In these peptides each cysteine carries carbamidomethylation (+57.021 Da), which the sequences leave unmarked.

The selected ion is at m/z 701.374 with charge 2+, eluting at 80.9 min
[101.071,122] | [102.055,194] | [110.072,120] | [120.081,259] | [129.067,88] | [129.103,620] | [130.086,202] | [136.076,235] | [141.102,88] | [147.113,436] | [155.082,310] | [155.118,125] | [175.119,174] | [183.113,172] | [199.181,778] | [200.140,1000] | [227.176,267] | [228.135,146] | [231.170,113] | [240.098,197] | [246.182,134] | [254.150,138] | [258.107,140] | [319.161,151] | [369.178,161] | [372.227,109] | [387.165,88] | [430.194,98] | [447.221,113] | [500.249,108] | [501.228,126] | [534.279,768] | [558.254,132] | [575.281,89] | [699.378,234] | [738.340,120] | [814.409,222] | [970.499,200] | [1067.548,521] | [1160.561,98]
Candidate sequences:
1. KLEGNGWIEEVK, probability 90%
Modified residues: none
Explained intensity: 18%
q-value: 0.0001
Organism: Caenorhabditis elegans
Labelled peaks: {"102.055": "Imm-E", "129.103": "y1-18", "130.086": "y1-17", "147.113": "y1", "246.182": "y2", "1160.561": "y10"}

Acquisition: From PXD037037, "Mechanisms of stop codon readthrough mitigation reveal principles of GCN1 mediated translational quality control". Species listed for the study: Caenorhabditis elegans and Homo sapiens. Proteins were subjected to digestion with trypsin. Acquired on Q Exactive HF with HCD.